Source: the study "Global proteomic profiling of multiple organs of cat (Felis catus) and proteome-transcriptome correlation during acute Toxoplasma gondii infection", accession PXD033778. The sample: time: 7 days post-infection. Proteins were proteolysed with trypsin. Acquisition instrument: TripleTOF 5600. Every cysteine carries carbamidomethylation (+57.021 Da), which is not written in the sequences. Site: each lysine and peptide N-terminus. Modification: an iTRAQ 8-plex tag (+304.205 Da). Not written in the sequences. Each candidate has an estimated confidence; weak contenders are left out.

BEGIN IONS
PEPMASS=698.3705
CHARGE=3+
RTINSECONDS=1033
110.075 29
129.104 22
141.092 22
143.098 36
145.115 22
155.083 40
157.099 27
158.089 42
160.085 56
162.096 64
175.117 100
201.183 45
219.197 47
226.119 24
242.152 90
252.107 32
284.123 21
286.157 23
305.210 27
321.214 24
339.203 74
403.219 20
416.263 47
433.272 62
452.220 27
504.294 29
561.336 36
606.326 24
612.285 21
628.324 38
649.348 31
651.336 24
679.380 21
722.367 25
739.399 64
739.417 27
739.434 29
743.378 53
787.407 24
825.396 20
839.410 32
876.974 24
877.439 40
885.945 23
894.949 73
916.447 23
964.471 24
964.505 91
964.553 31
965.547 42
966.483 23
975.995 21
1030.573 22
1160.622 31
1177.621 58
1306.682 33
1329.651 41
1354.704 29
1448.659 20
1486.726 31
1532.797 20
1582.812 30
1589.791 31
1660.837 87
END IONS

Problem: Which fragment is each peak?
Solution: y1 +R (175.117); y3 +QL (416.263); y6 +PPE (739.417); y8 +PQ (964.505); y10 +GR (1177.621); y11 +E (1306.682); y13 +PE (1532.797); y14 +G (1589.791); y15 +A (1660.837); b1 +Q (433.272); b3 +AG (561.336); b10 (1354.704); y1-NH3 (158.089); y10-NH3 (1160.622); b14-NH3++ (894.949); internal AGP (226.119); internal GPE (284.123); intact tag (305.210)

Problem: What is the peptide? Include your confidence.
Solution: {"QAGPEEGRPQPPEQLR": 0.99}

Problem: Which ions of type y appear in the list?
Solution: y1, y3, y6, y8, y10, y11, y13, y14 and y15.

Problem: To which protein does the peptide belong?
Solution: Golgi integral membrane protein 4 (GOLIM4, A0ABI7WVR2), residues 460 to 475.

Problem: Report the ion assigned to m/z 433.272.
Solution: Ion b1 is the peak at m/z 433.272: the first residue (Q), charge 1+.